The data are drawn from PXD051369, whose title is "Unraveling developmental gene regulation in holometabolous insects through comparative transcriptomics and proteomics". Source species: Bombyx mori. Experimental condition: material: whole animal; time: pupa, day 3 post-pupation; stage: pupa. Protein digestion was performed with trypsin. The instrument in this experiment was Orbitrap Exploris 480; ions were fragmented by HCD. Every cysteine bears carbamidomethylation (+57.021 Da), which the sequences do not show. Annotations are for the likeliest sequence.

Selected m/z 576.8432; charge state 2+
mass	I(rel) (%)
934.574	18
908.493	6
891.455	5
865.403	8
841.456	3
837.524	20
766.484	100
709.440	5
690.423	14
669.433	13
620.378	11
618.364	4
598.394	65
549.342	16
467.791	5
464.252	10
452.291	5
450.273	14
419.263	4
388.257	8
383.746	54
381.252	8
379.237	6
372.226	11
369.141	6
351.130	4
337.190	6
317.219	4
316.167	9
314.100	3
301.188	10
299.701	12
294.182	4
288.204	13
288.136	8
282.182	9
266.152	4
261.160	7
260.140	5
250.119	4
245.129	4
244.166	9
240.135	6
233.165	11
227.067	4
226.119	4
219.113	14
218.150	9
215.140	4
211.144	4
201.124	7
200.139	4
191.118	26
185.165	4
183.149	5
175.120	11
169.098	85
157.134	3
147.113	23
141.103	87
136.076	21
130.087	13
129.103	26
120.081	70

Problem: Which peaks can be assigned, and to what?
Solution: 147.113 [y1], 218.150 [y2], 317.219 [y3], 388.257 [y4], 598.394 [y6], 299.701 [y6 2+], 669.433 [y7], 766.484 [y8], 383.746 [y8 2+], 837.524 [y9], 419.263 [y9 2+], 934.574 [y10], 467.791 [y10 2+], 219.113 [b2], 316.167 [b3], 129.103 [y1-H2O], 130.087 [y1-NH3], 200.139 [y2-H2O], 201.124 [y2-NH3], 191.118 [a2], 141.103 [internal-AP-CO], 169.098 [internal-AP], 183.149 [internal-PI-CO], 211.144 [internal-PI], 240.135 [internal-APA], 266.152 [internal-PAP], 282.182 [internal-API], 337.190 [internal-APAP], 379.237 [internal-PAPI], 381.252 [internal-PIAV], 450.273 [internal-PAPIA], 452.291 [internal-PIAVA], 549.342 [internal-PAPIAV], 120.081 [Imm-F]

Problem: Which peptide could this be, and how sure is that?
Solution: FAPAPAPIAVAK
Confidence: very strong, 99%